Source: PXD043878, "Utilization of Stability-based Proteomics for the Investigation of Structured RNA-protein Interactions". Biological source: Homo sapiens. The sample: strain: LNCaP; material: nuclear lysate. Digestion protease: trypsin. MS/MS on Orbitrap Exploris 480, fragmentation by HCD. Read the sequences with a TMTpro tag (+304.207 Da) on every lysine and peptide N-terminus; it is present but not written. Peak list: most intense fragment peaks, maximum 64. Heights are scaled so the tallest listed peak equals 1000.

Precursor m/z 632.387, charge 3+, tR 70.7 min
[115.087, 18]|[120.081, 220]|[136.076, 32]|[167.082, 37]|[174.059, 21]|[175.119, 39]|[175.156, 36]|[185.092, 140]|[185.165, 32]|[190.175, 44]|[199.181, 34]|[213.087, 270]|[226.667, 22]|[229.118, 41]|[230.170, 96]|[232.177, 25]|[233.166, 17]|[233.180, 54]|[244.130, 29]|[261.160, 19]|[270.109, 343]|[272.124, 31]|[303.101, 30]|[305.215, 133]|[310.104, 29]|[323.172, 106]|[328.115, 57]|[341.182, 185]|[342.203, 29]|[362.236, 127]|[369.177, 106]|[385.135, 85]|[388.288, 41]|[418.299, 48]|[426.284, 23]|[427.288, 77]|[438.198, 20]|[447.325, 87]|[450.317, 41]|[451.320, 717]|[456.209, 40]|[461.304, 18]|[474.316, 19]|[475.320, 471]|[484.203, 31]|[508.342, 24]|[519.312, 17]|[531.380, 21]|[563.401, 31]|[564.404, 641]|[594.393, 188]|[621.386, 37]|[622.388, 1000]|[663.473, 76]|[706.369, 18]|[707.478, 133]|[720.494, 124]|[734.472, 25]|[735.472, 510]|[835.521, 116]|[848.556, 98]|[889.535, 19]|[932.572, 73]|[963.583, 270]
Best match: GLFIIDPN[+0.9840]GVIK [0.99]
PTMs: deamidation on N8
Chemical formula: C77[13C]14H149N15[15N]4O23
Explained intensity: 81%
Bond coverage: 11 of 11
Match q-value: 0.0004
From protein: Thioredoxin-dependent peroxide reductase, mitochondrial (PRDX3, P30048)
Protein's organism: Homo sapiens
Precursor neutral mass: 1894.139 Da
Fragment annotation: 622.388 is b3, 451.320 is y1, 564.404 is y2, 735.472 is b4, 475.320 is b2, 270.109 is int(PN[+0.9840]G), 213.087 is int(DP), 963.583 is b6, 120.081 is immonium F, 594.393 is a3, 185.092 is int(DP-CO), 707.478 is a4, 305.215 is cleaved tag, 362.236 is b1, 720.494 is y4, 835.521 is y5, 369.177 is int(PN[+0.9840]GV), 848.556 is b5, 447.325 is a2, 385.135 is int(DPN[+0.9840]G), 663.473 is y3, 932.572 is y6, 328.115 is int(DPN[+0.9840]), 229.118 is int(ID), 272.124 is int(N[+0.9840]GV), 342.203 is int(IID), 261.160 is int(LF), 233.166 is int(LF-CO)